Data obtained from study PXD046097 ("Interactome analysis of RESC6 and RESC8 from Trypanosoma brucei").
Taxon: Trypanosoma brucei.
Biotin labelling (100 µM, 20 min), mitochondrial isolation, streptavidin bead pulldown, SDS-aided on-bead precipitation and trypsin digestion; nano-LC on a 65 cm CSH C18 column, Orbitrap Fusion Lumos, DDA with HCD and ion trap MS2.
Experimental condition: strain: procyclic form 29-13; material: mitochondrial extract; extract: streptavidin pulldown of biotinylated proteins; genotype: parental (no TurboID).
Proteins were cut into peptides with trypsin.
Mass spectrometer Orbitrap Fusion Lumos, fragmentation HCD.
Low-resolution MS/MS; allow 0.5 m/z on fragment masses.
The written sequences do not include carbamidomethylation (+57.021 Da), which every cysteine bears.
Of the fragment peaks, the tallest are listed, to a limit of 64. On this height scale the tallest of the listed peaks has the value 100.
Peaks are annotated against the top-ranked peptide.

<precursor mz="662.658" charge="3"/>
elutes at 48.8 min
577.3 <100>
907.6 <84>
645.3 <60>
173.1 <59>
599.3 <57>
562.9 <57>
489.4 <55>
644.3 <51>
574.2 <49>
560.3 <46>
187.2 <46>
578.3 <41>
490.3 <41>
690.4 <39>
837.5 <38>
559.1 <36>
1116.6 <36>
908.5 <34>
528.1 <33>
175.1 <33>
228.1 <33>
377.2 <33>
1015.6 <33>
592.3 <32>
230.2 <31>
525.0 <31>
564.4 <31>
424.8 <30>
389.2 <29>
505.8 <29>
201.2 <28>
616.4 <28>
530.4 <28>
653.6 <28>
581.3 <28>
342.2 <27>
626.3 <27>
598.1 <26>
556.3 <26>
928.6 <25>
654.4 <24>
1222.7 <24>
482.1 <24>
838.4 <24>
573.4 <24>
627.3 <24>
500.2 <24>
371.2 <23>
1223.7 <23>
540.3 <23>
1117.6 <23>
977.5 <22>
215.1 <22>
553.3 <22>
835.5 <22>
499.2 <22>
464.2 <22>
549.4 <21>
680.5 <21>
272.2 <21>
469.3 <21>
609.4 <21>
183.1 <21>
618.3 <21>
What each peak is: y1 +R (175.1), y3 +SD (377.2), y4 +L (490.3), y5 +S (577.3), y6 +I (690.4), y7 +F (837.5), y11 (1222.7), y12++ +H (680.5), y15+++ +EDL (573.4), y16++ +P (907.6), b2 +AT (173.1), b8 (835.5), y2-H2O (272.2), b6-H2O (609.4), a4 (371.2), y5 M+1 (578.3), y7 M+1 (838.4), y11 M+1 (1223.7)
Peptide: ATPEDLHANAEFISLSDR 99%
PTMs: none
Elemental formula: C85H132N24O31
Intensity explained: 32%
Bonds covered: 11 of 17
Protein match: Acetyl-CoA carboxylase, putative (Tb08.10K10.720, Q57YR7)
Order taken from the database: A1-T2, E4-L6, N9-E11, S16-D17